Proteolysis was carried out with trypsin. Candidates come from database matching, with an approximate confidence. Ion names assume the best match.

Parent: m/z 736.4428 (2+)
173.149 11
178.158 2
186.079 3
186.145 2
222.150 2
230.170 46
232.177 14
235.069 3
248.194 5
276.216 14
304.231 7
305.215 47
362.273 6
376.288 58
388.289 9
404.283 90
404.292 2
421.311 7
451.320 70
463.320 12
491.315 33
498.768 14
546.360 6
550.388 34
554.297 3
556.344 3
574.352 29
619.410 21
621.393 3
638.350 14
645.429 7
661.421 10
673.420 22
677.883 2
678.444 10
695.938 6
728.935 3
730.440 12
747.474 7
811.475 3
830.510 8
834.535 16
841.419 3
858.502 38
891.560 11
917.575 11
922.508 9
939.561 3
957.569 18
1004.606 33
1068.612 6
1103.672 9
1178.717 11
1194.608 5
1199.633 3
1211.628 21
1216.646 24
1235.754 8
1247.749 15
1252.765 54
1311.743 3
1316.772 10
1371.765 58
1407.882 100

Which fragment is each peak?
mz,ion
305.215,intact tag
376.288,a(1)
404.283,b(1)
451.320,y(1)
463.320,a(2)
491.315,b(2)
550.388,y(2)
574.352,b(3)-64
638.350,b(3)
661.421,y(3)-17
673.420,b(4)-64
678.444,y(3)
730.440,b(5)-64
834.535,y(5)
858.502,b(6)-64
917.575,y(6)-64
957.569,b(7)-64
1004.606,y(7)-64
1068.612,y(7)

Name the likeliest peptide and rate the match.
(+304.21)-VSM(+15.99)VGQVK(+304.21)
Probability correct: 99%

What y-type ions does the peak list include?
y1, y2, y3, y5 and y7.

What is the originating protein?
Protein phosphatase methylesterase 1 (PPME1, Q9Y570), residues 229 to 236.

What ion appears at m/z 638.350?
The signal at m/z 638.350 is annotated b(3): the first 3 residues (VSM), charge 1+.

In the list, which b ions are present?
b1, b2 and b3.